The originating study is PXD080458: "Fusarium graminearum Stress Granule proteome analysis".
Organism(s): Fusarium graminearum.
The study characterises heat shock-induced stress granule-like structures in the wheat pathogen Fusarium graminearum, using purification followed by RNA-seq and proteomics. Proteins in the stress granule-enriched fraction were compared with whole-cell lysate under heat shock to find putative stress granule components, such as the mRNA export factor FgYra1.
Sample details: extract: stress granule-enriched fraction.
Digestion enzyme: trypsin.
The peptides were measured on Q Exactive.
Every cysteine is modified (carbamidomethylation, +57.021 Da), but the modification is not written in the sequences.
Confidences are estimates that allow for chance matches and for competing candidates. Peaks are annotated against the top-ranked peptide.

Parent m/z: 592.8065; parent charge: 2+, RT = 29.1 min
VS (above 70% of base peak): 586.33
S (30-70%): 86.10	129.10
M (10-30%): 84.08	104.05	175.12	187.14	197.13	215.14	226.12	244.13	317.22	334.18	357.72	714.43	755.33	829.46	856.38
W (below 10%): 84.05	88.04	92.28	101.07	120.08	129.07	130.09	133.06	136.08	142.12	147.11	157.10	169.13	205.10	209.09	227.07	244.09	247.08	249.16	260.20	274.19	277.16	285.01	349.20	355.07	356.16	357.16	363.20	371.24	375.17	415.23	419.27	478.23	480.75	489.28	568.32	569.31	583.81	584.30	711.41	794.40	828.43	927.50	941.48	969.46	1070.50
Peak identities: y1 +R = 175.12, y2 +V = 274.19, y4 +TN = 489.28, y5 +P = 586.33, y6 +K = 714.43, y6^2 = 357.72, y7 +D = 829.46, y7^2 = 415.23, y8^2 +M = 480.75, b3 +[Gln->pyro-Glu]-QLM = 356.16, y5-18 = 568.32, y5-17 = 569.31, y6-17^2 = 349.20, a1 = 84.05, a2 = 197.13, precursor-18^2 = 583.81, precursor-17^2 = 584.30, internal DK = 244.13, internal MD = 247.08, internal MDK = 375.17, imm(K-17) = 84.08, imm(L/I) = 86.10, imm(D) = 88.04, imm(Q) = 101.07, imm(M) = 104.05
Top hit: [Gln->pyro-Glu]-QLMDKPTNVR - firm
Modifications: cyclisation to pyroglutamate on the N-terminus
Mass error: -2.9 ppm
Cleavages seen: 7 of 9
Protein's organism: Gibberella zeae
Measured neutral mass: 1183.598 Da
Residues whose order the peaks leave open: Q1-L2, T7-N8